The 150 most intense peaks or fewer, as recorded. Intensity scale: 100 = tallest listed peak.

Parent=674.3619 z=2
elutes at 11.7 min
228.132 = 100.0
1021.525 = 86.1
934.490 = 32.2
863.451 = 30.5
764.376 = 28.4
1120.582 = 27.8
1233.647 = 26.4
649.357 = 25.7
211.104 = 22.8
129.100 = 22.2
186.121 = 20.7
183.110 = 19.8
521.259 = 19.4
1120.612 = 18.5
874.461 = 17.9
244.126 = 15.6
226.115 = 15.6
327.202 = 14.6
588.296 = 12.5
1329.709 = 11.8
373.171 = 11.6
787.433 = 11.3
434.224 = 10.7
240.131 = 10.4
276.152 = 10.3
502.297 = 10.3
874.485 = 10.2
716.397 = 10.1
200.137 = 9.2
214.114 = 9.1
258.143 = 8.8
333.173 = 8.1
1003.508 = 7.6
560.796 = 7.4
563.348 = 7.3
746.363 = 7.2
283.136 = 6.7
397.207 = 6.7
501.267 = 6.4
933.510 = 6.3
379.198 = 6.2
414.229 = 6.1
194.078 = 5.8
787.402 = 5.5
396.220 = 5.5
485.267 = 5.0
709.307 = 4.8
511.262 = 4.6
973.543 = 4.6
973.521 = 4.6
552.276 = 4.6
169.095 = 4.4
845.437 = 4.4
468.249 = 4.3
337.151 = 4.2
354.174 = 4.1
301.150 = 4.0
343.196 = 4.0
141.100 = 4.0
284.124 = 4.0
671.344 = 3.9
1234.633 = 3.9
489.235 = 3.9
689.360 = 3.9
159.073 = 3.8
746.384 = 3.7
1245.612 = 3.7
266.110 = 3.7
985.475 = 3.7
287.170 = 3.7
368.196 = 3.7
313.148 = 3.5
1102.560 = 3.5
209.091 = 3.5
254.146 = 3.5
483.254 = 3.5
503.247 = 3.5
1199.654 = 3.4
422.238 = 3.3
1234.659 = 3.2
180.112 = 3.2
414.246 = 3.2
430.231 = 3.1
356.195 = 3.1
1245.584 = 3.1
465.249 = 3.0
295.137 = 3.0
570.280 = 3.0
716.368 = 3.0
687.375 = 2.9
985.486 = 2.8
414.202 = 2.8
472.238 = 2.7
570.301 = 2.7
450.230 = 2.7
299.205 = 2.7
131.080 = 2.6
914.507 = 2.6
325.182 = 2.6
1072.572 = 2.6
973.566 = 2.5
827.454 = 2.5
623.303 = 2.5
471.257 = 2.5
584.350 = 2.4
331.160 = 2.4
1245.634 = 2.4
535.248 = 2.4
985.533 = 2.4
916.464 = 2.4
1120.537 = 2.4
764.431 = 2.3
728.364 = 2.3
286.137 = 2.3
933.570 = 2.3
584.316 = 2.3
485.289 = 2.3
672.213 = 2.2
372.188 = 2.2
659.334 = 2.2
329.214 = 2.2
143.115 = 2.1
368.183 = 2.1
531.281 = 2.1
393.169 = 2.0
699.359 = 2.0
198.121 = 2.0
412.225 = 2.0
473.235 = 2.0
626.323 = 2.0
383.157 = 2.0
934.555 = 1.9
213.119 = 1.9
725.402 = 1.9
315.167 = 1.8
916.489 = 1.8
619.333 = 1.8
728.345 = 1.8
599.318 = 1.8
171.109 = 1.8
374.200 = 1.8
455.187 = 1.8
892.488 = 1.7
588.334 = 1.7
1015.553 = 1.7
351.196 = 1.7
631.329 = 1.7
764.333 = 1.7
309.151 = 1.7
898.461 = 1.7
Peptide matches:
1. LNVSAVDKSTGKE	99%
Modified residues: none
Elemental formula: C56H98N16O22
Monoisotopic mass: 1346.7042 Da
Matched intensity: 58%
Backbone bonds with an ion: 11 of 12
From protein: Heat shock cognate 71 kDa protein (HSPA8, P11142)
Residues the ladder does not order: K12-E13
Ion assignments:
131.080,int SA-CO
143.115,int AV-CO
159.073,int SA
171.109,int AV
186.121,int GK
200.137,a2
211.104,b2-NH3
228.132,b2
244.126,int DK
258.143,y2-H2O
276.152,y2
283.136,int NVS-H2O
286.137,int AVD
287.170,int TGK
299.205,a3
301.150,int NVS
313.148,int DKS-H2O
315.167,y3-H2O
325.182,y6 2+
327.202,b3
331.160,int DKS
333.173,y3
343.196,int VDK
372.188,int NVSA
373.171,int SAVD
374.200,int KSTG
396.220,b4-H2O
397.207,b4-NH3
414.229,b4
430.231,int VDKS
434.224,y4
468.249,b5-NH3
485.267,b5
503.247,y5-H2O
511.262,y10 2+
521.259,y5
552.276,y11-NH3 2+
560.796,y11 2+
584.350,b6
631.329,y6-H2O
649.357,y6
699.359,b7
746.363,y7-H2O
764.376,y7
827.454,b8
845.437,y8-H2O
863.451,y8
914.507,b9
916.464,y9-H2O
934.490,y9
1003.508,y10-H2O
1015.553,b10
1021.525,y10
1072.572,b11
1102.560,y11-H2O
1120.582,y11
1234.633,y12

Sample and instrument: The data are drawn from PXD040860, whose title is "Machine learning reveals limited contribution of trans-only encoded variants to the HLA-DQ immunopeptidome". The sample material stems from Homo sapiens. Conditions of this sample: run type: fraction series; strain: IHW09060; material: HLA-homozygous B lymphoblastoid cells; medium: RPMI with 15% fetal bovine serum and sodium pyruvate; extract: HLA-DQ-bound peptides (SPVL3 antibody affinity eluate); fraction: RP-HPLC fraction 19. Peptides analyzed as is, no protease digest. MS/MS acquired on TripleTOF 5600.